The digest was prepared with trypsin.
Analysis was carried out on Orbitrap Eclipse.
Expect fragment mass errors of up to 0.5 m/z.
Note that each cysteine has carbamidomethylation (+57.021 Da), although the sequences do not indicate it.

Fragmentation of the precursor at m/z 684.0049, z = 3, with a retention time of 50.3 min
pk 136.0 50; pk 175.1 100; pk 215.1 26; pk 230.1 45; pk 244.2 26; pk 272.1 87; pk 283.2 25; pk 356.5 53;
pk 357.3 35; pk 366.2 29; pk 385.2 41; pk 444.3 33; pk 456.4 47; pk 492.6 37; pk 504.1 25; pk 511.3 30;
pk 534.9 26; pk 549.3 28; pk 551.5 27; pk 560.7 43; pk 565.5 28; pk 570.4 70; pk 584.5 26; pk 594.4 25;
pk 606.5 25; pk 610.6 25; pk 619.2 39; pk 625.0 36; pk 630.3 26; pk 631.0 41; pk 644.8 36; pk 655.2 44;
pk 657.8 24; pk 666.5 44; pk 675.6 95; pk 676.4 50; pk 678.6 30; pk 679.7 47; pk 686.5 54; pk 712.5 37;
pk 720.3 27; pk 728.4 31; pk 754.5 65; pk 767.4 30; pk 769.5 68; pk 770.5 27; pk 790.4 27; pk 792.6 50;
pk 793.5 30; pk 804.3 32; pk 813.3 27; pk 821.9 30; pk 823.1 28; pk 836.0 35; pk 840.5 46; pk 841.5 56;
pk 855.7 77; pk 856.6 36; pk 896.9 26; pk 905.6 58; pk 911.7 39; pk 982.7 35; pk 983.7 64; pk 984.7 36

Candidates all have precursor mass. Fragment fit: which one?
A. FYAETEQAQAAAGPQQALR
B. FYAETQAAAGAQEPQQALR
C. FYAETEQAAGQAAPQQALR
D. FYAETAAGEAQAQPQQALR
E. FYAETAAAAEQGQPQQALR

Result: A, FYAETEQAQAAAGPQQALR. Number of matched b and y ions: 13 for A, 10 for B, 9 for C, 11 for D and 9 for E.

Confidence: 99%
Peak labels: 136.0 is immonium Y, 175.1 is y1, 244.2 is y4²⁺, 283.2 is a2, 456.4 is y9²⁺, 511.3 is b4, 534.9 is b9²⁺, 570.4 is b10²⁺, 594.4 is b5-H2O, 655.2 is y13²⁺, 712.5 is y6, 720.3 is y14²⁺, 769.5 is y7, 840.5 is y8, 911.7 is y9, 982.7 is y10